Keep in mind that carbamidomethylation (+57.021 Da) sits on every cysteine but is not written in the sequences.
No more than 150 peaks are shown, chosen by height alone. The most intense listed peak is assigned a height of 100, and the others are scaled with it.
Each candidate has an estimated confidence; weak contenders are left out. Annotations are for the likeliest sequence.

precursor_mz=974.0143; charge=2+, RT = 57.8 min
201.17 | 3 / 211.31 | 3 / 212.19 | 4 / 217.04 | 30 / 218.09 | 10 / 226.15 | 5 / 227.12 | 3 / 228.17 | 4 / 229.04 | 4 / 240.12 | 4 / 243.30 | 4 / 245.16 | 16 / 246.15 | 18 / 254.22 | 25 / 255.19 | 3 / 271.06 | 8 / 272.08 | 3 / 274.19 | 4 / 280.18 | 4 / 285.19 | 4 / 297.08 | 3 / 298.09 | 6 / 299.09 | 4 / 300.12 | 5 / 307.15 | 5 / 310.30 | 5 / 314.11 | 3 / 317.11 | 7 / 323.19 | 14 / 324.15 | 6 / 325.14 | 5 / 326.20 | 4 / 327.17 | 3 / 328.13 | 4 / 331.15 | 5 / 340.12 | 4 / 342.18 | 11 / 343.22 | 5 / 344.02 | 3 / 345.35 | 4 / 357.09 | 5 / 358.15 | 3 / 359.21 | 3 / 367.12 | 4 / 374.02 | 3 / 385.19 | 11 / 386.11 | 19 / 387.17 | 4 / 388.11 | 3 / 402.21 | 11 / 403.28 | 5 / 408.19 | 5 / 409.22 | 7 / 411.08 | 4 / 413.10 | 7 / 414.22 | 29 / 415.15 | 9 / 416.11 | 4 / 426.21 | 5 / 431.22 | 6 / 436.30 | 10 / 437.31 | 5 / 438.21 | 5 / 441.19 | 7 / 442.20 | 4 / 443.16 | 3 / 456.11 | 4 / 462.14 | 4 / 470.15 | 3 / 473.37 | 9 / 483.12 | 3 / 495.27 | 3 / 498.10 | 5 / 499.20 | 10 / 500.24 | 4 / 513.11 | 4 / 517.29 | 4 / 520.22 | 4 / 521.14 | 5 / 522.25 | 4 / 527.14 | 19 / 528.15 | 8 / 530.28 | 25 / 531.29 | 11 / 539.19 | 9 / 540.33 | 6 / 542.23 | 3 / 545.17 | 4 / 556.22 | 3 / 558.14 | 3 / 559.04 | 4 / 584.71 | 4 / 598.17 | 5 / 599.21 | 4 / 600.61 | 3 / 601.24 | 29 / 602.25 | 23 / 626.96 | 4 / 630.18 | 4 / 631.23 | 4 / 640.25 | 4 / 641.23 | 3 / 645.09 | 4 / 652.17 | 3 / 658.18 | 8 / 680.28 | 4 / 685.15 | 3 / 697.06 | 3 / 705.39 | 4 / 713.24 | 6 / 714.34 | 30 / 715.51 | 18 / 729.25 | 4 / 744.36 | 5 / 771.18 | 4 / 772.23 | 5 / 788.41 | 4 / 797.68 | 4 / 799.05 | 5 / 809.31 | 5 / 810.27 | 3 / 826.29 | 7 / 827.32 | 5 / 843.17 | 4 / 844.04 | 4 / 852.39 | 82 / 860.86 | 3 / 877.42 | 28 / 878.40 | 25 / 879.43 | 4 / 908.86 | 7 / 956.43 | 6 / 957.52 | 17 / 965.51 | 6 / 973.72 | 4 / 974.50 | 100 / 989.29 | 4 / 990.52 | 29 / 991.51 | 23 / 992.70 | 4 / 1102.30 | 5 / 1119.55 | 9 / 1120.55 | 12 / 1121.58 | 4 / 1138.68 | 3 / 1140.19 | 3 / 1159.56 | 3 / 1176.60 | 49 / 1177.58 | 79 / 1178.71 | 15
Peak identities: 217.04 a2, 245.16 b2, 246.15 y2, 314.11 a3, 328.13 y3-NH3, 342.18 b3, 385.19 y4-NH3, 402.21 y4, 441.19 b4, 473.37 y5, 530.28 y6, 531.29 y6 13C, 601.24 y7, 640.25 b6-H2O, 658.18 b6, 714.34 y8, 715.51 y8 13C, 852.39 y17++, 877.42 y9, 957.52 b9, 990.52 y10, 991.51 y10 13C, 1119.55 y11, 1159.56 y12-NH3, 1176.60 y12
Assignment: MLPVGCIGELYIAGAGVAR
Certainty: almost certain
Alternatives: none
Formula: C86H143N23O24S2; Backbone bonds with an ion: 14 of 18; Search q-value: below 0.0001; Protein's organism: Bacillus subtilis; Precursor neutral mass: 1946.014 Da; Order not shown by the fragments: M1-L2, G5-C6, G16-V17, A18-R19

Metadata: Species sampled: Bacillus subtilis subsp. subtilis NCIB 3610 = ATCC 6051 = DSM 10. Experimental condition: strain: NCIB 3610; material: pellicle biofilm cells; time: 28 h. Proteins were subjected to digestion with trypsin. Fragmentation used: HCD. Fragment m/z values are accurate only to about 0.5.